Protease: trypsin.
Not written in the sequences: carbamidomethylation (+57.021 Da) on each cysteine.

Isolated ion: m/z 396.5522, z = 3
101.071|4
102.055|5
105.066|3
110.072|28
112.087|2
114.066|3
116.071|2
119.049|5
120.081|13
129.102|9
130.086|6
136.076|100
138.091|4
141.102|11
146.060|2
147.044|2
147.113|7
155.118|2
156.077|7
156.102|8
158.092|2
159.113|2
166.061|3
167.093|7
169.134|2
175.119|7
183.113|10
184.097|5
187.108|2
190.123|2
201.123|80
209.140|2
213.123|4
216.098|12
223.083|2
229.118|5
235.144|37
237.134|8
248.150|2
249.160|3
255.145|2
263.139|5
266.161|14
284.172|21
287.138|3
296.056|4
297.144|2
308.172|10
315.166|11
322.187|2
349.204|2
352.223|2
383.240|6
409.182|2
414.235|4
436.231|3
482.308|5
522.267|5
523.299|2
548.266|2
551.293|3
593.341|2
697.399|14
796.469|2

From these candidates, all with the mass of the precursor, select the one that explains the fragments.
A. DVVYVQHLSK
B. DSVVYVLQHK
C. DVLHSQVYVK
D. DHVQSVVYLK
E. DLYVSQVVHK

Final answer: E, DLYVSQVVHK. Per candidate, the matched b and y ions number 1 for A, 2 for B, 1 for C, 1 for D and 8 for E.

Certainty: 99%
Peak annotations:
101.071 → immonium Q
110.072 → immonium H
129.102 → y1-H2O
130.086 → y1-NH3
136.076 → immonium Y
147.113 → y1
159.113 → int VS-CO
187.108 → int VS
201.123 → a2
209.140 → int VH-CO
216.098 → int SQ
229.118 → b2
235.144 → int YV-CO
237.134 → int VH
263.139 → int YV
266.161 → y2-H2O
284.172 → y2
315.166 → int VSQ
349.204 → y6^2
383.240 → y3
414.235 → int VSQV
482.308 → y4
593.341 → y5-NH3
697.399 → y6
796.469 → y7